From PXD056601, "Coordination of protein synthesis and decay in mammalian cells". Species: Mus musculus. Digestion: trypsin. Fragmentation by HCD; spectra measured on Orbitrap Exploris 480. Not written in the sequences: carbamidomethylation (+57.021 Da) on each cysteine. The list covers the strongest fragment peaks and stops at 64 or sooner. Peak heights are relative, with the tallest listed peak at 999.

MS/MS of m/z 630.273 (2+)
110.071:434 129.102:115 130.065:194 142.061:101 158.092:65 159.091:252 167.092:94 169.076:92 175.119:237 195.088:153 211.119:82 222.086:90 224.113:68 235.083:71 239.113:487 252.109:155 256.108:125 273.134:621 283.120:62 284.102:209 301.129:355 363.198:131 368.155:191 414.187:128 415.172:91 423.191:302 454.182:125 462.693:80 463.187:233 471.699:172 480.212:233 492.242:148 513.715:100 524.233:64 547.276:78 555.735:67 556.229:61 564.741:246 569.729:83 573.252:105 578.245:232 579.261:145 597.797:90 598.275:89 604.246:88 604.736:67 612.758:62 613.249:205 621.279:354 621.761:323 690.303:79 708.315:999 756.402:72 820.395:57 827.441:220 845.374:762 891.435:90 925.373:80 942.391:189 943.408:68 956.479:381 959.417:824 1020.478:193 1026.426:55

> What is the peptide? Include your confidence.
NWNHSEETSR
Confidence: very high, 99%
Also possible: n/a

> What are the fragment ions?
708.32 -> y6 | 959.42 -> y8 | 845.37 -> y7 | 273.13 -> a2 | 110.07 -> imm. H | 301.13 -> b2 | 621.28 -> y5 | 621.76 -> parent-17^2 | 423.19 -> y7^2 | 159.09 -> imm. W | 564.74 -> y9-17^2 | 175.12 -> y1 | 480.21 -> y8^2 | 284.10 -> b2-17 | 942.39 -> y8-17 | 471.70 -> y8-17^2 | 252.11 -> int. NH | 492.24 -> y4 | 363.20 -> y3 | 414.19 -> y7-18^2 | 573.25 -> y9^2 | 415.17 -> b3 | 690.30 -> y6-18 | 224.11 -> int. NH-28 | 158.09 -> y1-17 | 283.12 -> b2-18
Likely interfering peptide: THEAQIQEM(+15.99)R (2+, m/z 629.80): 239.11 -> b2 | 368.16 -> b3 | 820.40 -> y6 | 891.44 -> y7 | 1020.48 -> y8